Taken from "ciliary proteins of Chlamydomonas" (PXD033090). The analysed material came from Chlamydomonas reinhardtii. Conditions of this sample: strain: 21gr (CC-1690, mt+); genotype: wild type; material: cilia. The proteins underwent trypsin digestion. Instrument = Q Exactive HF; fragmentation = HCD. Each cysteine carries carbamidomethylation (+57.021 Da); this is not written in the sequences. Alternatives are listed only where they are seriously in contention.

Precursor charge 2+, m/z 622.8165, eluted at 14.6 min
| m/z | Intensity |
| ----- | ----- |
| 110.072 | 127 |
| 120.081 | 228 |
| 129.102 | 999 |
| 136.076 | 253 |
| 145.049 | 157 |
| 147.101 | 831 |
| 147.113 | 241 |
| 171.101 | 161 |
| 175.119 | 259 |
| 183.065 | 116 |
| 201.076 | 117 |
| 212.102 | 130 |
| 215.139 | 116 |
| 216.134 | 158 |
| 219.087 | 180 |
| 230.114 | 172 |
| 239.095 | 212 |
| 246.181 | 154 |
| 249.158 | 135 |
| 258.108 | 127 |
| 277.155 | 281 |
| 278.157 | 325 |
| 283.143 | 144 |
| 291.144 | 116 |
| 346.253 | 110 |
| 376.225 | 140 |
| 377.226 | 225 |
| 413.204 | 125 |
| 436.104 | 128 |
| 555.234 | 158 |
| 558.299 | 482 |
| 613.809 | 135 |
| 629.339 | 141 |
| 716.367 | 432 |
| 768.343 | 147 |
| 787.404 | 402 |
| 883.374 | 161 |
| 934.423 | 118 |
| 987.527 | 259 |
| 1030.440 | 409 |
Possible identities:
* QESLASAPGAASR: secure, 99%
Calculated monoisotopic mass: 1243.6157 Da | Explained intensity: 26% | Backbone bonds with an ion: 6 of 12 | From protein: Uncharacterized protein (CHLRE_16g682850v5, A0A2K3CUY1)
Fragment ions:
mz,ion
175.119,y1
230.114,a2
258.108,b2
558.299,y6
613.809,precursor-H2O^2
629.339,y7
716.367,y8
787.404,y9
987.527,y11
Likely also present: SKFDNVYGCR/2 at m/z 623.29, with b2 216.134, y4 555.234, y6 768.343, y7 883.374, y8 1030.440